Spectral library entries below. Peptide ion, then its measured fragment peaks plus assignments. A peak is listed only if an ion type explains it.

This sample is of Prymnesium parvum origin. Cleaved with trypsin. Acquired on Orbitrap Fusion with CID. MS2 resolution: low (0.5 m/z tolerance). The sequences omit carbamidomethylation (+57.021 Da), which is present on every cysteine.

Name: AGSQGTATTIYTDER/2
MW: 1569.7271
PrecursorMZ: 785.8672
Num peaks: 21
419.27 16 y(3)
484.12 8 b(6)-H2O
520.18 13 y(4)
545.26 11 a(7)
555.31 9 b(7)-H2O
657.31 16 b(8)-NH3
674.34 7 b(8)
678.22 7 y(12)^2+
683.31 65 y(5)
757.33 12 b(9)-H2O
775.29 12 b(9)
776.86 100 p-H2O^2+
796.56 8 y(6)
888.33 8 b(10)
897.32 18 y(7)
980.46 8 y(8)-H2O
998.68 36 y(8)
1033.53 12 b(11)-H2O
1051.46 12 b(11)
1069.57 36 y(9)
1227.54 27 y(11)
Chance of being right: 0.99